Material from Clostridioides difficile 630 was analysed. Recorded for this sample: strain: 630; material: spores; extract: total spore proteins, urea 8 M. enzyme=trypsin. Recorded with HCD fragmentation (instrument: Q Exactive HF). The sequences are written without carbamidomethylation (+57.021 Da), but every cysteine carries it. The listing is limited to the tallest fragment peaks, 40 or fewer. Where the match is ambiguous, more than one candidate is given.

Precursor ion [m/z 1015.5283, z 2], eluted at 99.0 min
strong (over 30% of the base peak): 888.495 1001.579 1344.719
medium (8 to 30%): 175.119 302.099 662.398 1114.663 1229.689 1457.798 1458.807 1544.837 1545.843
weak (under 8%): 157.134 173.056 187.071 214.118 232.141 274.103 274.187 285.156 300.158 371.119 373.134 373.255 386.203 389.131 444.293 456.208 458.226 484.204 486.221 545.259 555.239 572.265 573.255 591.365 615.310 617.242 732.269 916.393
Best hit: LAN(deam)GESIDDILPEAFAVVR
Certainty: fairly high
Also possible: nothing close
Precursor mass error: +2.6 ppm; Cleavages seen: 14 of 18; Precursor neutral mass: 2029.042 Da
Fragment ions: 175.119 = y1, 274.187 = y2, 373.255 = y3, 444.293 = y4, 591.365 = y5, 662.398 = y6, 888.495 = y8, 1001.579 = y9, 1114.663 = y10, 1229.689 = y11, 1344.719 = y12, 1457.798 = y13, 1544.837 = y14, 300.158 = b3, 486.221 = b5, 573.255 = b6, 916.393 = b9, 555.239 = b6-18, 157.134 = a2, 458.226 = a5, 545.259 = a6, 173.056 = int(N(deam)G), 187.071 = int(AN(deam)), 274.103 = int(GES), 302.099 = int(N(deam)GE), 373.134 = int(AN(deam)GE), 389.131 = int(N(deam)GES), 615.310 = int(PEAFAV), 1458.807 = y13 13C, 1545.843 = y14 13C